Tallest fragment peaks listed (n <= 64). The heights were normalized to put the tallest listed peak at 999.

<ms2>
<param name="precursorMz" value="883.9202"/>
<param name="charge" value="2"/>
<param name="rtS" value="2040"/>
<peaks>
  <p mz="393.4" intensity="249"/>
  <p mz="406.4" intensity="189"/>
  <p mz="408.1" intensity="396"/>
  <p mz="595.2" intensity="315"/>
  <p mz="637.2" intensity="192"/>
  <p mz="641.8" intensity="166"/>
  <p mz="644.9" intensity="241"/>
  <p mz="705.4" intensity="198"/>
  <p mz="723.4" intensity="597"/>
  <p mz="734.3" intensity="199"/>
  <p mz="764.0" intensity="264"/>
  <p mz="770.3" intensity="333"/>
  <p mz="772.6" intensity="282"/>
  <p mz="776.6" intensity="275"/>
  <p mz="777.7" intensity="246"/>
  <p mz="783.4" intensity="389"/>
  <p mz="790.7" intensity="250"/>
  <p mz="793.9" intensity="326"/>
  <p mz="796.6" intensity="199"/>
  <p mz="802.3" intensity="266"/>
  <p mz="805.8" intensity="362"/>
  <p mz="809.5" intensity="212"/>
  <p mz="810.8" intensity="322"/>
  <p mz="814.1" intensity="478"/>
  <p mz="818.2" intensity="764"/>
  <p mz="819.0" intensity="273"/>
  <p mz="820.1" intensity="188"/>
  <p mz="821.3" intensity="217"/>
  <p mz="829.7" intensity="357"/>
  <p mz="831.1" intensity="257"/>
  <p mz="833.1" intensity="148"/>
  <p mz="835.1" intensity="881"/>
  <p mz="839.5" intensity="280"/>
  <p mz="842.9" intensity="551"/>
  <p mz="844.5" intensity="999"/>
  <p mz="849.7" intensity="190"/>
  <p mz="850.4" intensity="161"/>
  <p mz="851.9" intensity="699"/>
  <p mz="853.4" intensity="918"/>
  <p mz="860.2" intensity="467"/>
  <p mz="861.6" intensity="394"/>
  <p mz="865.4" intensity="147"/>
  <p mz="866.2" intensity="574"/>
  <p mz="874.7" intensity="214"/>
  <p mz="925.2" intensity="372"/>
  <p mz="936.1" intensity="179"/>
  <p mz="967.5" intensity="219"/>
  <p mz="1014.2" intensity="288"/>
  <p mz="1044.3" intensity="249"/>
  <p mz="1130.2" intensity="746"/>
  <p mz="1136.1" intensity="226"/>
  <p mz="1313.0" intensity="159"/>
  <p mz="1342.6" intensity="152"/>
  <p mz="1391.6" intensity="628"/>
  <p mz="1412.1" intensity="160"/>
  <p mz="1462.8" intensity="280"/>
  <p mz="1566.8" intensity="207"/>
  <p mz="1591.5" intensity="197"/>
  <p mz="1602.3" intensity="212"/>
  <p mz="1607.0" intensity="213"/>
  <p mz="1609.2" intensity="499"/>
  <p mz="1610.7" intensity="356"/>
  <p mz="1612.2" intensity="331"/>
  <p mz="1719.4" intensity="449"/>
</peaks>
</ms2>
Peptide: (+304.21)-ATC(+57.02)YEDQGISYR (confidence 99%)
Share of listed intensity explained: 17%
Bond coverage: 6 of 11
From protein: Tissue-type plasminogen activator (PLAT, P00750)
Position in protein: 125-136
Organism: Homo sapiens
Measured neutral mass: 1765.826 Da
Residues the ladder does not order: T2-C3, E5-D6, G8-I9, S10-R12
Annotation: {"595.2": "y_5", "637.2": "b_3", "705.4": "y_6-H2O", "723.4": "y_6", "821.3": "y_7-NH3", "874.7": "precursor-H2O(2+)", "967.5": "y_8", "1044.3": "b_6", "1130.2": "y_9", "1342.6": "b_9", "1391.6": "y_11"}

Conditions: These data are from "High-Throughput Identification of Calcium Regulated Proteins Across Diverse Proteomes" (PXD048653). organism=Homo sapiens. HEK293T lysate mixed with EGTA, CaCl2, MgCl2 or both, heated 42-62 °C, soluble fraction collected; reduced, alkylated, SP3 cleanup, LysC/trypsin digestion, TMTpro labelling, fractionation; Orbitrap Eclipse LC-MS/MS. Recorded for this sample: strain: HEK293T; material: cell lysate, soluble fraction after heating; treatment: thermal gradient 42-62 °C (PISA); fraction: 3. Protein digestion was performed with trypsin. Mass spectrometer: Orbitrap Eclipse. Fragmentation method: CID. MS2 resolution: low (0.5 m/z tolerance).